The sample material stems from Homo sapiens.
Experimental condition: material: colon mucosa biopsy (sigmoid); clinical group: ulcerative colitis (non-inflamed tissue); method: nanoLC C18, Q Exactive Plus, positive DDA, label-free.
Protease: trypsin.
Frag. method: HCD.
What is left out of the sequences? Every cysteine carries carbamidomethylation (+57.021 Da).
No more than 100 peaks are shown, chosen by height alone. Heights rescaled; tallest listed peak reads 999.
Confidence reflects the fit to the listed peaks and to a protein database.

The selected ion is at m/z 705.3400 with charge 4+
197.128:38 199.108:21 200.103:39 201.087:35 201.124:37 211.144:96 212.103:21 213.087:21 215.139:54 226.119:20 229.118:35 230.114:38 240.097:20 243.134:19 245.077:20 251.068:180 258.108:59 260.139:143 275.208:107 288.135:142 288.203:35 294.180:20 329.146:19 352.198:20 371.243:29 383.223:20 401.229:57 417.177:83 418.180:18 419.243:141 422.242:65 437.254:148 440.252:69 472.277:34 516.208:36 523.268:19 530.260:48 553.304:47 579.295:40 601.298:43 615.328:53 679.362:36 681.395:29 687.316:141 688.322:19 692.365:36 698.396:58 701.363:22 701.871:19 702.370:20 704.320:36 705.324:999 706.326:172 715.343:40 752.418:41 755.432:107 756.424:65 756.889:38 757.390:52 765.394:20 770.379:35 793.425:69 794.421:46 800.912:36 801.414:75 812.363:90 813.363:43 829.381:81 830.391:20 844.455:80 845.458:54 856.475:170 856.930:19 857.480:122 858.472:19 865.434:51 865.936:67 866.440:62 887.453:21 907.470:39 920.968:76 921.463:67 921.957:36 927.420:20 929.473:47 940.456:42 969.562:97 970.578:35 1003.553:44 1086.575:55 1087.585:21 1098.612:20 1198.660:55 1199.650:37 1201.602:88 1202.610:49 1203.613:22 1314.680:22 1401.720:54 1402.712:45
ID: TWELANNMQEAQSIDEIYKYDKK isolated at M+1
Probability: 80%
Competing matches: TWELANNMQ(+0.98)EAQSIDEIYKYDKK - 5%
A deamidated peptide is hard to tell from a heavier isotope of the unmodified one.
Protein match: COP9 signalosome complex subunit 5 (COPS5, Q92905)
Species: Homo sapiens
Labelled peaks for the first candidate: 260.139 = a2, 275.208 = y2, 288.135 = b2, 329.146 = int. QEA, 417.177 = b3, 418.180 = b3 iso1, 530.260 = b4, 553.304 = y4, 601.298 = b5, 681.395 = y5, 692.365 = y11-H2O^2, 701.363 = y11^2, 701.871 = y11^2 iso1, 702.370 = y11^2 iso2, 715.343 = b6, 756.889 = y12-NH3^2, 757.390 = y12-NH3^2 iso1, 765.394 = y12^2, 800.912 = y13^2, 801.414 = y13^2 iso1, 812.363 = b7-NH3, 813.363 = b7-NH3 iso1, 829.381 = b7, 830.391 = b7 iso1, 844.455 = y6, 845.458 = y6 iso1, 856.930 = y14-NH3^2, 865.434 = y14^2, 865.936 = y14^2 iso1, 866.440 = y14^2 iso2, 920.968 = y15-NH3^2, 921.463 = y15-NH3^2 iso1, 921.957 = y15-NH3^2 iso2, 929.473 = y15^2, 1086.575 = y8, 1087.585 = y8 iso1, 1201.602 = y9, 1202.610 = y9 iso1, 1203.613 = y9 iso2, 1314.680 = y10, 1401.720 = y11, 1402.712 = y11 iso1